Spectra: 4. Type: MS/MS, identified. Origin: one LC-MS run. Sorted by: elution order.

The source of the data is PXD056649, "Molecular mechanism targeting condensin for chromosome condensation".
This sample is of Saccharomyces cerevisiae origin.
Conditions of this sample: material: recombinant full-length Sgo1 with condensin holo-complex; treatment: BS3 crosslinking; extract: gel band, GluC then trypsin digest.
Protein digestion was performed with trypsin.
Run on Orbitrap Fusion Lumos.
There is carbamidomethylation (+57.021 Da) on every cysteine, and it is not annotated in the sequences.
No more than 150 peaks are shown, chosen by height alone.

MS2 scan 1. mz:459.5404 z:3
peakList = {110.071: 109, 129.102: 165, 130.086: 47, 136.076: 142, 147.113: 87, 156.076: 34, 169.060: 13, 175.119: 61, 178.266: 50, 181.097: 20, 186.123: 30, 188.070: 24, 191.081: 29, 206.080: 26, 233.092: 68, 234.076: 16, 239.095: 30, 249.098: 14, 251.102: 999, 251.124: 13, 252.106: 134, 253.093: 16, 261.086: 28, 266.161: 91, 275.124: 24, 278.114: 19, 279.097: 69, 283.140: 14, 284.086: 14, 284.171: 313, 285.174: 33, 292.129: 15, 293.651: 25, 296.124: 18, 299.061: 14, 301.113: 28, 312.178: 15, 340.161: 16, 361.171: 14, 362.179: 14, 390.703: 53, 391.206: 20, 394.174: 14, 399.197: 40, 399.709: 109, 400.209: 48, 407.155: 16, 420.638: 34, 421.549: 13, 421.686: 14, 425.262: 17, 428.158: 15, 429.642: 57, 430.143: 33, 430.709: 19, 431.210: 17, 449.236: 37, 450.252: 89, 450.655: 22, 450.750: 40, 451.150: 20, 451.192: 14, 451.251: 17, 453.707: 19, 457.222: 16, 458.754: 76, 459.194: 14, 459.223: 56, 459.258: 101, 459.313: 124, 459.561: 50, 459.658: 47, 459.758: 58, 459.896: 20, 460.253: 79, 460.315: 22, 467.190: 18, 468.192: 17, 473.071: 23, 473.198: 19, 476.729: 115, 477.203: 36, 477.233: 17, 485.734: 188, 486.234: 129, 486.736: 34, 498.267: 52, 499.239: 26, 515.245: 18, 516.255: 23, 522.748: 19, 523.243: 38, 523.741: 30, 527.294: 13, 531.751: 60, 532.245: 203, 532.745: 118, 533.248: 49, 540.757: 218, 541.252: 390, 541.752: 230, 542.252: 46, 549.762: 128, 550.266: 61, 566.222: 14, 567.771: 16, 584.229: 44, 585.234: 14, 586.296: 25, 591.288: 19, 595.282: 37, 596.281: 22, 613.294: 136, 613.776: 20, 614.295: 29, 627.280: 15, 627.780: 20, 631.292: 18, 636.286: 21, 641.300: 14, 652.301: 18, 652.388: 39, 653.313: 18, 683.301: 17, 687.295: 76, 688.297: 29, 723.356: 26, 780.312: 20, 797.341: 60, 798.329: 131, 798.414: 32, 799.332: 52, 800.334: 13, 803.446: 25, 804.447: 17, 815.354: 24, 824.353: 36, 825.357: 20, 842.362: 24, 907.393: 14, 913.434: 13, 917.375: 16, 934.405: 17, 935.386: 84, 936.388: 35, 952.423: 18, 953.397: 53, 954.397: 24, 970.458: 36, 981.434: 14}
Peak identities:
- y(1), 147.113
- y(2), 284.171
- y(3), 399.197
- y(4), 498.267
- y(5), 613.294
- y(7), 798.414
- y(7)(2+), 399.709
- y(8), 913.434
- y(8)(2+), 457.222
- y(9), 970.458
- y(9)(2+), 485.734
- y(10)(2+), 549.762
- y(11)(2+), 631.292
- b(2), 279.097
- b(3), 407.155
- y(1)-18, 129.102
- y(1)-17, 130.086
- y(2)-18, 266.161
- y(5)-18, 595.282
- y(7)-18(2+), 390.703
- y(9)-18(2+), 476.729
- y(10)-18(2+), 540.757
- y(10)-17(2+), 541.252
- b(2)-18, 261.086
- a(2), 251.102
- internal-GK, 186.123
- internal-DH, 253.093
- internal-YQ, 292.129
- internal-QGD, 301.113
- internal-DVDH, 467.190
- imm. H, 110.071
- imm. Y, 136.076
- a(2)+i, 252.106
- y(2)+i, 285.174
- y(7)-18(2+)+i, 391.206
- y(7)(2+)+i, 400.209
- y(9)-18(2+)+i, 477.233
- y(9)(2+)+i, 486.234
- y(9)(2+)+2i, 486.736
- y(10)-17(2+)+i, 541.752
- y(10)-17(2+)+2i, 542.252
- y(10)(2+)+i, 550.266
- y(5)-18+i, 596.281
- y(5)+i, 614.295
Likeliest peptide: DYQGDGKDVDHK (99%)
Modified residues: none
Formula: C57H85N17O23

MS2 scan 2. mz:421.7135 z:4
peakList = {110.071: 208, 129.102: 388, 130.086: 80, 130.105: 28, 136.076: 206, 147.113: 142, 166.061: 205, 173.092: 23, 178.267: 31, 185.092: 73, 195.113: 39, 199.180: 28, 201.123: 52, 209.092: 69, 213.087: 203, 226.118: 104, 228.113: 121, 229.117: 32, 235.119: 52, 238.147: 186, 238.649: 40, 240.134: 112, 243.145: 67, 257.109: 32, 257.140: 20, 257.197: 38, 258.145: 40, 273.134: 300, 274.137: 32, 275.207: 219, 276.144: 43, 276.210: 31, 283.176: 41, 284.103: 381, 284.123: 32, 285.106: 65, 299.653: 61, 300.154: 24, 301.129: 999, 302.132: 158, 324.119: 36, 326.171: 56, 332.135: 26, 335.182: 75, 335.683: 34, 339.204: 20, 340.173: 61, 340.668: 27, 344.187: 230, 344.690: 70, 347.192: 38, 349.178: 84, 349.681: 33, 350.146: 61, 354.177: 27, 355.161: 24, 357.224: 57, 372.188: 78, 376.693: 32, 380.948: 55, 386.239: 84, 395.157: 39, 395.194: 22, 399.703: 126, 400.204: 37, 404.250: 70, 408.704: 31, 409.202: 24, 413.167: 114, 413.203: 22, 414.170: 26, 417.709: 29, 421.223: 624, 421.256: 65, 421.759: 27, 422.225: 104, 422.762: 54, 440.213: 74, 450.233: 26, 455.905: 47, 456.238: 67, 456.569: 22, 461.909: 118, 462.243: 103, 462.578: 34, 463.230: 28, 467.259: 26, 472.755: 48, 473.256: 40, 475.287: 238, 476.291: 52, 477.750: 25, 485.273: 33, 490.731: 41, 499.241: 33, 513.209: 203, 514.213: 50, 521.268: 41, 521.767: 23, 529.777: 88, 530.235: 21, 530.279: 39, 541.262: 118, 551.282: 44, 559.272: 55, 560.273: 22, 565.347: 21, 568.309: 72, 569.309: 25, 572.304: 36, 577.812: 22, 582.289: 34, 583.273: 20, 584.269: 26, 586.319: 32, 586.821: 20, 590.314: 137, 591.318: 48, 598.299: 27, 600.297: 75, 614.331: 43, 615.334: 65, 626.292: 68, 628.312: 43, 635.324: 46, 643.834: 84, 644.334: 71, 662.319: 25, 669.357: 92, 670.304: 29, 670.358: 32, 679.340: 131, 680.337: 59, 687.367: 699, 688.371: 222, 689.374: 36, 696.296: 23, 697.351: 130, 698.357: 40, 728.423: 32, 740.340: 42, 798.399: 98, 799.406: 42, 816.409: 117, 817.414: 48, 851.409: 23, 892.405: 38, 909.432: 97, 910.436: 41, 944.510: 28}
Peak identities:
- y(1), 147.113
- y(2), 275.207
- y(3), 404.250
- y(4), 475.287
- y(4)(2+), 238.147
- y(5), 590.314
- y(6), 687.367
- y(6)(2+), 344.187
- y(7), 816.409
- y(7)(2+), 408.704
- y(8), 944.510
- y(8)(2+), 472.755
- y(9)(2+), 529.777
- y(10)(2+), 586.319
- y(11)(2+), 643.834
- y(12)(3+), 461.909
- y(13)(4+), 380.948
- b(2), 301.129
- b(4), 513.209
- b(4)(2+), 257.109
- b(5), 626.292
- b(6), 740.340
- b(8)(2+), 499.241
- y(1)-18, 129.102
- y(1)-17, 130.086
- y(2)-18, 257.197
- y(3)-18, 386.239
- y(5)-18, 572.304
- y(6)-18, 669.357
- y(6)-18(2+), 335.182
- y(7)-18, 798.399
- y(7)-18(2+), 399.703
- y(9)-17(2+), 521.268
- y(10)-17(2+), 577.812
- y(11)-17(2+), 635.324
- b(7)-17, 851.409
- b(8)-17(2+), 490.731
- a(2), 273.134
- a(5), 598.299
- internal-PD-28, 185.092
- internal-DI-28, 201.123
- internal-PD, 213.087
- internal-DI, 229.117
- internal-HP, 235.119
- internal-KE-18, 240.134
- internal-NK, 243.145
- internal-KE, 258.145
- internal-PDA, 284.123
- internal-PDI, 326.171
- internal-HPD, 350.146
- internal-NKE-18, 354.177
- internal-NKE, 372.188
- internal-EPDA, 413.167
- internal-PDIN, 440.213
- internal-HPDI, 463.230
- internal-INKE, 485.273
- internal-PDAEK, 541.262
- internal-PDINK, 568.309
- internal-PDINKE, 697.351
- imm. H, 110.071
- imm. Y, 136.076
- y(1)-18+i, 130.105
- y(4)(2+)+i, 238.649
- a(2)+i, 274.137
- y(2)+i, 276.210
- b(2)+i, 302.132
- y(6)-18(2+)+i, 335.683
- y(6)(2+)+i, 344.690
- y(7)-18(2+)+i, 400.204
- y(7)(2+)+i, 409.202
- internal-EPDA+i, 414.170
- y(12)(3+)+i, 462.243
- y(12)(3+)+2i, 462.578
- y(8)(2+)+i, 473.256
- y(4)+i, 476.291
- b(4)+i, 514.213
- y(9)-17(2+)+i, 521.767
- y(9)(2+)+i, 530.279
- internal-PDINK+i, 569.309
- y(10)(2+)+i, 586.821
- y(5)+i, 591.318
- y(11)(2+)+i, 644.334
- y(6)-18+i, 670.358
- y(6)+i, 688.371
- y(6)+2i, 689.374
- internal-PDINKE+i, 698.357
- y(7)-18+i, 799.406
- y(7)+i, 817.414
Likeliest peptide: YHPDINKEPDAEKK (99%)
Modified residues: none
Formula: C74H114N20O25

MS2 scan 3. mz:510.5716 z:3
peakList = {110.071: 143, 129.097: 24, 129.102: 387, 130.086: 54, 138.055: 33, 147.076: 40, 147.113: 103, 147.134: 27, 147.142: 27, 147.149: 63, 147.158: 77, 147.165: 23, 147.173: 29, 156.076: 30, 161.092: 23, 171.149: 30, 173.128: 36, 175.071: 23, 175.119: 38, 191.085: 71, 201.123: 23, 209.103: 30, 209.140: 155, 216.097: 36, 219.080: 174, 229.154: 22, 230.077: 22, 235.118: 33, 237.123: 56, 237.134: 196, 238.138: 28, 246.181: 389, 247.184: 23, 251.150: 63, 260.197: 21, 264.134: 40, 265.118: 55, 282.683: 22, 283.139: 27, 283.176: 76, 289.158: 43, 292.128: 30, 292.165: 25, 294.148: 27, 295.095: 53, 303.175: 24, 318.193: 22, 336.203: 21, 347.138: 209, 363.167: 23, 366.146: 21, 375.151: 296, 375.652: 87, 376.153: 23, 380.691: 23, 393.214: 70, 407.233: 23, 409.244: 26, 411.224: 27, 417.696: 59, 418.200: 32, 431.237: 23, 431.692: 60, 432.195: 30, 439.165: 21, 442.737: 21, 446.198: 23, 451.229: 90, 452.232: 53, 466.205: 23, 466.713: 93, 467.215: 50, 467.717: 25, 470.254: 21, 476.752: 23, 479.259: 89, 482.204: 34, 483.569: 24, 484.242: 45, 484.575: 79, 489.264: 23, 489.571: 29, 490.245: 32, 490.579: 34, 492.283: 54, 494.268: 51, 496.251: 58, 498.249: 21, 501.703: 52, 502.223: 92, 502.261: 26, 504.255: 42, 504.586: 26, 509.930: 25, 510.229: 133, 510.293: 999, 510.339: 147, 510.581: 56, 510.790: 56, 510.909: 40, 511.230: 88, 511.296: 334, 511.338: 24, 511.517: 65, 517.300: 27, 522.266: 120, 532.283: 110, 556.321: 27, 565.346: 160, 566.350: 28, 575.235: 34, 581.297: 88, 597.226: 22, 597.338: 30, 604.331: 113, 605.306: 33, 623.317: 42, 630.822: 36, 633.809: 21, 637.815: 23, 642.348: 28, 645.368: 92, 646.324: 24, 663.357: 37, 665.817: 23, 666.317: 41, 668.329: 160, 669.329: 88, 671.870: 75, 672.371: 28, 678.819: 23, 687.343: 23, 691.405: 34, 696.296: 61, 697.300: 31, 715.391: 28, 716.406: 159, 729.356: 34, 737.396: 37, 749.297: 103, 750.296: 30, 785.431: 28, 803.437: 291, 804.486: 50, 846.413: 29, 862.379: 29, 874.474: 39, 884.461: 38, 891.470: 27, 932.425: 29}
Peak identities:
- y(1), 147.113
- y(2), 294.148
- y(3), 407.233
- y(4), 494.268
- y(5), 581.297
- y(6), 668.329
- b(2), 175.071
- b(7), 749.297
- b(7)(2+), 375.151
- b(8), 862.379
- b(8)(2+), 431.692
- y(1)-18, 129.102
- y(1)-17, 130.086
- y(5)-64, 517.300
- y(6)-64, 604.331
- b(7)-18(2+), 366.146
- b(9)-18(2+), 466.205
- a(2), 147.076
- imm. H, 110.071
- b(7)(2+)+i, 375.652
- b(7)(2+)+2i, 376.153
- b(8)(2+)+i, 432.195
- y(6)+i, 669.329
- b(7)+i, 750.296
Likeliest peptide: SSAHHNDLSSSLM[Oxidation]K (90%)
Modified residues: oxidation on M13
Formula: C61H100N20O24S

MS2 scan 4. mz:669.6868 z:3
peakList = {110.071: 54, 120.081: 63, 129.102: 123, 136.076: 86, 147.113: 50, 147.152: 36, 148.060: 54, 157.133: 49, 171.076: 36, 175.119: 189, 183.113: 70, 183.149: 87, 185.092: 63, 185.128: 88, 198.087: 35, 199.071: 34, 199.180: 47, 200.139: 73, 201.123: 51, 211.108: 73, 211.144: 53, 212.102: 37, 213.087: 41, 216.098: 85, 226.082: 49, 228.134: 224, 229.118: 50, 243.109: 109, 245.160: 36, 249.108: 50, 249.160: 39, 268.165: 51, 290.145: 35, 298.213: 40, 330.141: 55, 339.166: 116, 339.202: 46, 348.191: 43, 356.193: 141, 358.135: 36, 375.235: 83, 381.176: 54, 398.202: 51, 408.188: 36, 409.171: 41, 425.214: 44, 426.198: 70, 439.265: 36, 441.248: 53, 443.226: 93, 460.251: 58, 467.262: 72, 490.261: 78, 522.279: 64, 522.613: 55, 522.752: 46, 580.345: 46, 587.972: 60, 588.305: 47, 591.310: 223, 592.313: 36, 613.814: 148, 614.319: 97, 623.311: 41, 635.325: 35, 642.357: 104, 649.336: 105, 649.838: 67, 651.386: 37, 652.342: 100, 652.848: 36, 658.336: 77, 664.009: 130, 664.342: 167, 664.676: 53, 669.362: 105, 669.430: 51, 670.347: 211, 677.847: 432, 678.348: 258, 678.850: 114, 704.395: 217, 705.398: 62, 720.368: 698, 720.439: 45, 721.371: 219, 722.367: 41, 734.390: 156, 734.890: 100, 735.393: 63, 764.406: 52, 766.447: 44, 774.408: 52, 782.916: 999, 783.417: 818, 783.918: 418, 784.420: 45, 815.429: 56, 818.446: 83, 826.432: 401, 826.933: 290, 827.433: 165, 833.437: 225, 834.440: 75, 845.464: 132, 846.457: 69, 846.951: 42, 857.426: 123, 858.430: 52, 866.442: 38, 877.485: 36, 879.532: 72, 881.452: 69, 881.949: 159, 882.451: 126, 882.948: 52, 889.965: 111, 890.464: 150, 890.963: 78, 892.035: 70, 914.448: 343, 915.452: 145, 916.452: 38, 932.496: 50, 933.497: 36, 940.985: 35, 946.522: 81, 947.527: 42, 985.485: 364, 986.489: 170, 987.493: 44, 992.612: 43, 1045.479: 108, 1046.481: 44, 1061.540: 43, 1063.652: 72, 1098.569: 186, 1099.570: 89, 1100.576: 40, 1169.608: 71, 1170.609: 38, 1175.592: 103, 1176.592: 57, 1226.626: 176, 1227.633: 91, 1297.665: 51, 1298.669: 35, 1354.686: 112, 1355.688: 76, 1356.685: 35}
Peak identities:
- y(1), 175.119
- y(2), 290.145
- y(4), 460.251
- y(5), 623.311
- y(6), 720.368
- y(7), 857.426
- y(8), 914.448
- y(9), 985.485
- y(10), 1098.569
- y(11), 1169.608
- y(12), 1226.626
- y(12)(2+), 613.814
- y(13), 1297.665
- y(13)(2+), 649.336
- y(14), 1354.686
- y(14)(2+), 677.847
- y(15)(2+), 734.390
- y(16)(2+), 782.916
- y(17)(2+), 826.432
- y(18)(2+), 890.464
- b(2), 228.134
- b(3), 356.193
- b(4), 443.226
- b(16)(2+), 774.408
- y(18)-18(2+), 881.452
- y(18)-17(2+), 881.949
- b(2)-17, 211.108
- b(3)-17, 339.166
- b(4)-18, 425.214
- b(4)-17, 426.198
- a(2), 200.139
- prec-17(3+), 664.009
- internal-AL-28, 157.133
- internal-PL-28, 183.149
- internal-SP, 185.092
- internal-AL, 185.128
- internal-QS-18, 198.087
- internal-ID-28, 201.123
- internal-PL, 211.144
- internal-QS, 216.098
- internal-ID, 229.118
- internal-NQ, 243.109
- internal-PLG, 268.165
- internal-NQS, 330.141
- internal-PLGA, 339.202
- internal-PLGAGA, 467.262
- imm. H, 110.071
- imm. Y, 136.076
- y(12)(2+)+i, 614.319
- y(13)(2+)+i, 649.838
- prec-17(3+)+i, 664.342
- prec-17(3+)+2i, 664.676
- y(14)(2+)+i, 678.348
- y(14)(2+)+2i, 678.850
- y(6)+i, 721.371
- y(15)(2+)+i, 734.890
- y(15)(2+)+2i, 735.393
- y(16)(2+)+i, 783.417
- y(16)(2+)+2i, 783.918
- y(16)(2+)+3i, 784.420
- y(17)(2+)+i, 826.933
- y(17)(2+)+2i, 827.433
- y(7)+i, 858.430
- y(18)-17(2+)+i, 882.451
- y(18)-17(2+)+2i, 882.948
- y(18)(2+)+i, 890.963
- y(8)+i, 915.452
- y(8)+2i, 916.452
- y(9)+i, 986.489
- y(9)+2i, 987.493
- y(10)+i, 1099.570
- y(10)+2i, 1100.576
- y(11)+i, 1170.609
- y(12)+i, 1227.633
- y(13)+i, 1298.669
- y(14)+i, 1355.688
- y(14)+2i, 1356.685
Likeliest peptide: LNQSPLGAGALAGHPYGIDR (99%)
Modified residues: none
Formula: C88H139N27O27